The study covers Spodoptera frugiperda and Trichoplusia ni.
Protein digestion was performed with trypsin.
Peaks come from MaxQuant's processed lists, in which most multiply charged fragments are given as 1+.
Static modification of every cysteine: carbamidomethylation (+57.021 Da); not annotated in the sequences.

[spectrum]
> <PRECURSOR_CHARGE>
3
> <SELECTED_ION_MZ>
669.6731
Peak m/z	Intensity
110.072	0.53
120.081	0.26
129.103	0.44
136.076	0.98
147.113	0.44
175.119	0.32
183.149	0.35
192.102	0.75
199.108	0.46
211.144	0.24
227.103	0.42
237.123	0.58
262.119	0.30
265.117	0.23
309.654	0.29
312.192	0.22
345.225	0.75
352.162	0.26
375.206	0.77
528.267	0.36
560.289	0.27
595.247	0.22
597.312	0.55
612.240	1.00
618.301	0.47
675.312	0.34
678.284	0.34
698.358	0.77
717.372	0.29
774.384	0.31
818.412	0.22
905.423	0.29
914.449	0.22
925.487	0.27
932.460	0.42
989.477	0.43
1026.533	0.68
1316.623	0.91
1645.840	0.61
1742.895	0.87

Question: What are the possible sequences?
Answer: YTPPQSAHVTNITHDGIR, confident, 99%

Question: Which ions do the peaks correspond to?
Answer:
175.119  y_1
345.225  y_3
597.312  y_5
698.358  y_6
925.487  y_8
1026.533  y_9
1645.840  y_15
1742.895  y_16
265.117  b_2
774.384  b_14++
237.123  a_2
199.108  internal-TP
618.301  internal-PPQSAH
110.072  imm H
136.076  imm Y